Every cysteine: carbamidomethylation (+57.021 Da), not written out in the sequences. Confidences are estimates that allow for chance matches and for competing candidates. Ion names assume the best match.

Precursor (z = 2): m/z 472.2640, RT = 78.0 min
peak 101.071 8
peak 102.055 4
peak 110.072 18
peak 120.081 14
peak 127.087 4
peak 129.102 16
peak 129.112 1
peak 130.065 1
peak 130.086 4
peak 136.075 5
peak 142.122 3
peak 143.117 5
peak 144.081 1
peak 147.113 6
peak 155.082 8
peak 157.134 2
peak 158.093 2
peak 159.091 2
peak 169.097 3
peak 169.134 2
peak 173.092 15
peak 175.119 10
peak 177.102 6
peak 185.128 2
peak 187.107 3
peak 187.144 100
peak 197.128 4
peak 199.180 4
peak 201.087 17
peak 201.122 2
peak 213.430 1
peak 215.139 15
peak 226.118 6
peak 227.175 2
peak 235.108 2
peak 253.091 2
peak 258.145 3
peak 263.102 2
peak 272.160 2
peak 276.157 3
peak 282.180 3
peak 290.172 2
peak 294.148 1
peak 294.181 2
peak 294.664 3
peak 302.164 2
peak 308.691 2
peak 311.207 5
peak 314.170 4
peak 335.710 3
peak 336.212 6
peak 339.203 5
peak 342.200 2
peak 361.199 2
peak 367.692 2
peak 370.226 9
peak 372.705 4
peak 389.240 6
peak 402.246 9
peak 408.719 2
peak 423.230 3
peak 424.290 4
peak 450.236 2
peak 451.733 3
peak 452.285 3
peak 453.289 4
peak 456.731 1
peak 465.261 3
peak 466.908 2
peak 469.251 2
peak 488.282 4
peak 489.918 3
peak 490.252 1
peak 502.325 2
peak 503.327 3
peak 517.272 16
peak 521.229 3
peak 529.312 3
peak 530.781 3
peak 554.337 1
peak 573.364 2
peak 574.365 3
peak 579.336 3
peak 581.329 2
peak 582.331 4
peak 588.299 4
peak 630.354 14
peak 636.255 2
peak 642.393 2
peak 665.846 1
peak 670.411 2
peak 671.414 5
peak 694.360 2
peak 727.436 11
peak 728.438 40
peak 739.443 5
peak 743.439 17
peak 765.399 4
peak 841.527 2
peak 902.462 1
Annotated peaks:
* 175.119 = y1
* 402.246 = y3
* 517.272 = y4
* 630.354 = y5
* 743.439 = y6
* 201.087 = b2
* 314.170 = b3
* 158.093 = y1-NH3
* 173.092 = a2
* 102.055 = E immonium
* 129.112 = R immonium
Best match: AELLDLNR
Confidence: near certain
Monoisotopic mass: 942.5134 Da; Bond coverage: 5 of 7; From protein: Myogenesis-regulating glycosidase (Myorg, Q69ZQ1); Protein positions: 89-96; Taxon: Mus musculus; Residues whose order the peaks leave open: A1-E2, L6-N7

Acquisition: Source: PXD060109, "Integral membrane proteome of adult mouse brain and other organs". The sample is from Mus musculus. Sample conditions: genotype: wild type; material: skeletal muscle; extract: integral membrane fraction (carbonate-extracted); time: adult. Enzymatic digestion was performed using trypsin.